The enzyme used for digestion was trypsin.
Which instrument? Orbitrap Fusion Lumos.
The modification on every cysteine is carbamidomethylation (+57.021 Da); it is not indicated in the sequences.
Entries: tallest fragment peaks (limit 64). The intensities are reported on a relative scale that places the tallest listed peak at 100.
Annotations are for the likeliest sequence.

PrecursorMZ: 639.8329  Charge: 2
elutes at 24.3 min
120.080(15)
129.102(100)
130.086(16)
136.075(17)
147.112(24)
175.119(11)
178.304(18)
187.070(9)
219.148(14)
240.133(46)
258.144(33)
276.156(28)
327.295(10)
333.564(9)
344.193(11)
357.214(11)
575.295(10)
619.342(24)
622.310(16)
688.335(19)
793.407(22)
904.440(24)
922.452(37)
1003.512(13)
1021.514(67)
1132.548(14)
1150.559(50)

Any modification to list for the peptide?
No reportable modification.

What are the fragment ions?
[(147.112, "y1"), (276.156, "y2"), (619.342, "y5"), (793.407, "y7"), (922.452, "y8"), (1021.514, "y9"), (1150.559, "y10"), (258.144, "b2"), (357.214, "b3"), (904.440, "b8"), (1003.512, "b9"), (1132.548, "b10"), (129.102, "y1-H2O"), (130.086, "y1-NH3"), (240.133, "b2-H2O"), (120.080, "immonium F")]

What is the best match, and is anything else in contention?
KEVESSPFVEK [almost certain]

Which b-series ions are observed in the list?
b2, b3, b8, b9 and b10.

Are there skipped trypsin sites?
Cleavage was missed after K1, for a total of 1.